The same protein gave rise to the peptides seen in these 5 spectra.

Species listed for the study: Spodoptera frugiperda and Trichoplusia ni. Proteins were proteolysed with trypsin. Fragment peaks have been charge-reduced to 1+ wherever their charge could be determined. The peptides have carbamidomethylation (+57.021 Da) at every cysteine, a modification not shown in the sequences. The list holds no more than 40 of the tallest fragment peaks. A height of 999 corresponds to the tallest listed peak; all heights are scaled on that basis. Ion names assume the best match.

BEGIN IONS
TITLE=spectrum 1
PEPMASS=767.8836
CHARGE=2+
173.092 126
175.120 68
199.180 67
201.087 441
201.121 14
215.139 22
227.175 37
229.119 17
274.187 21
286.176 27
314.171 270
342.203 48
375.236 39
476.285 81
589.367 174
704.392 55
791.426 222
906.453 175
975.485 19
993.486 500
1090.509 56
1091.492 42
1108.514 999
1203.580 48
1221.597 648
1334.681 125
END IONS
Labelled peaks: 175.120 [y_1 +R], 274.187 [y_2 +V], 375.236 [y_3 +T], 476.285 [y_4 +T], 589.367 [y_5 +I], 704.392 [y_6 +D], 791.426 [y_7 +S], 906.453 [y_8 +D], 993.486 [y_9 +S], 1108.514 [y_10 +D], 1221.597 [y_11 +L], 1334.681 [y_12 +I], 201.087 [b_2 +AE], 314.171 [b_3 +I], 1090.509 [y_10-H2O], 1091.492 [y_10-NH3], 1203.580 [y_11-H2O], 173.092 [a_2], 286.176 [a_3], 199.180 [IL-CO internal], 215.139 [IT internal], 227.175 [IL internal], 229.119 [LD internal], 342.203 [ILD internal]
Proposed peptides:
#1 AEILDSDSDITTVR	99%

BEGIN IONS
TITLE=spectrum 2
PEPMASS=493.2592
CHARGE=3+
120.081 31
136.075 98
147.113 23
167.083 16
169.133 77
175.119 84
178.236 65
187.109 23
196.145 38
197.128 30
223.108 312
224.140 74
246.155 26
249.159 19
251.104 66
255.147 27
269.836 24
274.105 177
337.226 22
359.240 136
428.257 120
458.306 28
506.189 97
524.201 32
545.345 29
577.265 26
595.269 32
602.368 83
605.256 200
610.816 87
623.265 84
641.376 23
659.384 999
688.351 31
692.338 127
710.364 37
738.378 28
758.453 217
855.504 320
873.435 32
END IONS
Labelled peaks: 175.119 [y_1 +R], 246.155 [y_2 +A], 359.240 [y_3 +L], 458.306 [y_4 +V], 545.345 [y_5 +S], 602.368 [y_6 +G], 659.384 [y_7 +G], 758.453 [y_8 +V], 855.504 [y_9 +P], 428.257 [y_9++], 251.104 [b_2 +SY], 524.201 [b_5 +TGD], 623.265 [b_6 +V], 641.376 [y_7-H2O], 506.189 [b_5-H2O], 605.256 [b_6-H2O], 223.108 [a_2], 595.269 [a_6], 169.133 [VP-CO internal], 187.109 [SV internal], 197.128 [VP internal], 274.105 [TGD internal], 136.075 [imm. Y]
Proposed peptides:
#1 SYTGDVPVGGSVLAR	99%

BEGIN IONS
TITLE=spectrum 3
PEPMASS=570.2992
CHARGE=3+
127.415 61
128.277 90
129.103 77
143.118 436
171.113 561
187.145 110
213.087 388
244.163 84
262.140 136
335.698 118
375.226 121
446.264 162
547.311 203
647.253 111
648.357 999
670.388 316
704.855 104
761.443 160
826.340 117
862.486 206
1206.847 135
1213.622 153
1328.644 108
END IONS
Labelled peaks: 262.140 [y_2 +DK], 375.226 [y_3 +L], 446.264 [y_4 +A], 547.311 [y_5 +T], 648.357 [y_6 +T], 761.443 [y_7 +I], 862.486 [y_8 +T], 1213.622 [y_11 +YGM], 1328.644 [y_12 +D], 171.113 [b_2 +AV], 129.103 [y_1-H2O], 143.118 [a_2], 213.087 [PD internal]
Proposed peptides:
#1 AVLPDYGMTITTALDK	99%

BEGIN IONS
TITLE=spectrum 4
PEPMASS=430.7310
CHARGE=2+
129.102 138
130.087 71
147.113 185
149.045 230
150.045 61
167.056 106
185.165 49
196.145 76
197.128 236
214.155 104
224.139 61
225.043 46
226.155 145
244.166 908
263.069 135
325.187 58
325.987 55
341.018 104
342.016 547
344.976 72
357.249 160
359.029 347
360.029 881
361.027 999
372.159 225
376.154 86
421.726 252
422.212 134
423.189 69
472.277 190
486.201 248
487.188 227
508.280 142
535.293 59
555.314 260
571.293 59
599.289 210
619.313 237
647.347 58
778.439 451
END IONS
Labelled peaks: 147.113 [y_1 +K], 244.166 [y_2 +P], 357.249 [y_3 +L], 472.277 [y_4 +D], 619.313 [y_5 +M(+15.99)], 129.102 [y_1-H2O], 130.087 [y_1-NH3], 226.155 [y_2-H2O], 555.314 [y_5-CH4SO], 224.139 [b_2-H2O], 325.187 [b_3-CH4SO], 372.159 [b_3-NH3], 486.201 [b_4-H2O], 487.188 [b_4-NH3], 599.289 [b_5-H2O], 214.155 [a_2], 421.726 [prec-H2O++], 376.154 [LM(+15.99)D internal]
Proposed peptides:
#1 QLM(+15.99)DLPK	99%

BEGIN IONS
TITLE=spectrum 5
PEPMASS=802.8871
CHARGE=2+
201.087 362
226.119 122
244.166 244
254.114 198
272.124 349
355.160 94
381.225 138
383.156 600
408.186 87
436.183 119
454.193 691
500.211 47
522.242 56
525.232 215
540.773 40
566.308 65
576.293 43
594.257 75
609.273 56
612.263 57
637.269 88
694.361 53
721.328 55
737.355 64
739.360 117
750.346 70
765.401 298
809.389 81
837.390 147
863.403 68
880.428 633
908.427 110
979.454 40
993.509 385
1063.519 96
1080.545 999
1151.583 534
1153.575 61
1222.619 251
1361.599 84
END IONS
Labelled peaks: 244.166 [y_2 +PK], 381.225 [y_3 +H], 566.308 [y_5 +NA], 694.361 [y_6 +Q], 765.401 [y_7 +A], 880.428 [y_8 +D], 993.509 [y_9 +L], 1080.545 [y_10 +S], 540.773 [y_10++], 1151.583 [y_11 +A], 576.293 [y_11++], 1222.619 [y_12 +A], 254.114 [b_3 +(-17.03)-QAA], 383.156 [b_4 +E], 454.193 [b_5 +A], 525.232 [b_6 +A], 612.263 [b_7 +S], 1361.599 [b_14], 863.403 [y_8-NH3], 1063.519 [y_10-NH3], 436.183 [b_5-H2O], 594.257 [b_7-H2O], 721.328 [b_15-NH3++], 226.119 [a_3], 355.160 [a_4], 201.087 [AE internal], 272.124 [AAE internal]
Proposed peptides:
#1 (-17.03)-QAAEAASLDAQNAHPK	99%

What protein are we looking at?
Maternal protein tudor-like isoform X1 (LOC113498000, A0A7E5VZE7, Trichoplusia ni).